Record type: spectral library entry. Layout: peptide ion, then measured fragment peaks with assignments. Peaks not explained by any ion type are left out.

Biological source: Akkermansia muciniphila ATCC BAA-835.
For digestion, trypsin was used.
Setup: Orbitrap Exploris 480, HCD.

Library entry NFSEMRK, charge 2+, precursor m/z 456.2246
120.0807 333 <Imm-F>
129.1022 18 <y1-H2O>
147.1125 17 <y1>
234.1235 526 <a2>
245.0921 34 <b2-NH3>
262.1181 84 <b2>
303.2134 18 <y2>
316.6622 21 <y5-H2O++>
325.6683 54 <y5++>
390.1964 25 <y6-H2O++>
399.2023 154 <y6++>
434.2559 149 <y3>
447.7109 69 <prec-NH3++>
504.2216 33 <internal SEMR>
545.2850 39 <y4-H2O>
563.2968 158 <y4>
632.3174 63 <y5-H2O>
633.3032 55 <y5-NH3>
650.3285 999 <y5>
797.3972 116 <y6>
Conf.: almost certain, 99%

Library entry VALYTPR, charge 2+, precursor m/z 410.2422
136.0757 73 <Imm-Y>
143.1178 656 <a2>
171.1128 461 <b2>
175.1190 72 <y1>
255.1449 128 <y2-NH3>
272.1717 106 <y2>
373.2197 277 <y3>
518.2722 99 <y4-H2O>
536.2822 786 <y4>
649.3665 999 <y5>
720.4039 684 <y6>
Conf.: almost certain, 99%